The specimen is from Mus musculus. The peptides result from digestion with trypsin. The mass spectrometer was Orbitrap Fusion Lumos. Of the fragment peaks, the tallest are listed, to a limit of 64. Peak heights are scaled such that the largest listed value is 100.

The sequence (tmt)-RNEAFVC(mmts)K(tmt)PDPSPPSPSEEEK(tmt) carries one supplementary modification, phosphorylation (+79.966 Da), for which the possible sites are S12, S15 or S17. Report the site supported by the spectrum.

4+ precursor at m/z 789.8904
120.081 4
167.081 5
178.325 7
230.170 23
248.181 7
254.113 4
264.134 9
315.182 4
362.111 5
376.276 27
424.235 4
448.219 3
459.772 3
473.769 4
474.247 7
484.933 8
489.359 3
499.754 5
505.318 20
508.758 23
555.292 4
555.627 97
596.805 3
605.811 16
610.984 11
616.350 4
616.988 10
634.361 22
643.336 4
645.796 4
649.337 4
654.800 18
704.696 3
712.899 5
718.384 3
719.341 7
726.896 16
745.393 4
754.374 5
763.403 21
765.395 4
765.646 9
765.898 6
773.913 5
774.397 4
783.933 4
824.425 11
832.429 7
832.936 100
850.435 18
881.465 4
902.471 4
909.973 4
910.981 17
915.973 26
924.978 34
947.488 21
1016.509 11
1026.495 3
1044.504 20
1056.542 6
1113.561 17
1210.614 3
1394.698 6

With the modification on S15 there is a fit to y6++ at 474.247, y5 at 850.435 and y6 at 947.488; with it on S17 there is not. Compatible with b12+++ at 616.988, y9++ at 654.800 and b12++ at 924.978: S15. Not compatible: S12. Answer: S15 ((tmt)-RNEAFVC(mmts)K(tmt)PDPSPPS(ph)PSEEEK(tmt)).

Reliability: near certain
Labelled peaks:
376.276 → y1 +K(tmt)
505.318 → y2 +E
634.361 → y3 +E
763.403 → y4 +E
850.435 → y5 +S
947.488 → y6 +P
474.247 → y6++
654.800 → y9++ +PPS(ph)
315.182 → b3++ +(tmt)-RNE
424.235 → b5++ +AF
473.769 → b6++ +V
726.896 → b8++ +C(mmts)K(tmt)
484.933 → b8+++
832.936 → b10++ +PD
555.627 → b10+++
881.465 → b11++ +P
924.978 → b12++ +S
616.988 → b12+++
649.337 → b13+++ +P
616.350 → y3-H2O
745.393 → y4-H2O
832.429 → y5-H2O
1016.509 → y7-H3PO4
508.758 → y7-H3PO4++
1113.561 → y8-H3PO4
1210.614 → y9-H3PO4
605.811 → y9-H3PO4++
645.796 → y9-H2O++
1394.698 → y11-H3PO4
718.384 → b8-NH3++
824.425 → b10-NH3++
915.973 → b12-H2O++
1056.542 → b15-H3PO4++
765.395 → p-H3PO4++++
362.111 → int. PPS(ph)
719.341 → int. C(mmts)K(tmt)PD
120.081 → Imm-F
230.170 → cleaved tag
765.646 → p-H3PO4++++ isotope
765.898 → p-H3PO4++++ 2nd isotope